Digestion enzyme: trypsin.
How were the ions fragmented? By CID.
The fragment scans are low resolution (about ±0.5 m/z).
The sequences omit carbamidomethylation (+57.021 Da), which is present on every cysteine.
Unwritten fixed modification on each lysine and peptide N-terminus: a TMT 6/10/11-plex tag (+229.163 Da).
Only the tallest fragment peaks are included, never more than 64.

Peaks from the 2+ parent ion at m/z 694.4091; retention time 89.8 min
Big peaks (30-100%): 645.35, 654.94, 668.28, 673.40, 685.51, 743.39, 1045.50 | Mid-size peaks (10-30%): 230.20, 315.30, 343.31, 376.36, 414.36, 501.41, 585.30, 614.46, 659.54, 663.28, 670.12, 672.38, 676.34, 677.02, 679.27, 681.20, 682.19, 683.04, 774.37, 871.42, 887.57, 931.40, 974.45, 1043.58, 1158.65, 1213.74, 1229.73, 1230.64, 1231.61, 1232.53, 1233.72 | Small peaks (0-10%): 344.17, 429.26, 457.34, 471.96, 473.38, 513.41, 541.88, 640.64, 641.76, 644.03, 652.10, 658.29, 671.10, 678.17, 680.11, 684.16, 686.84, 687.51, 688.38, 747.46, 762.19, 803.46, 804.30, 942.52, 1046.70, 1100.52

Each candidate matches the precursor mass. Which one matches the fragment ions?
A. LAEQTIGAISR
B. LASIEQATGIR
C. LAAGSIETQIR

LASIEQATGIR (B). Matched b and y ions: 7 for A, 15 for B and 8 for C.

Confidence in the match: 99%
Fragment matches: 685.51: precursor-H2O(2+), 1045.50: y10, 645.35: y6, 743.39: b5, 343.31: b1, 974.45: y9, 414.36: b2, 774.37: y7, 1213.74: b10, 614.46: b4, 1043.58: b8, 501.41: b3, 315.30: a1, 871.42: b6, 887.57: y8, 1100.52: b9, 942.52: b7, 473.38: a3, 429.26: y4-NH3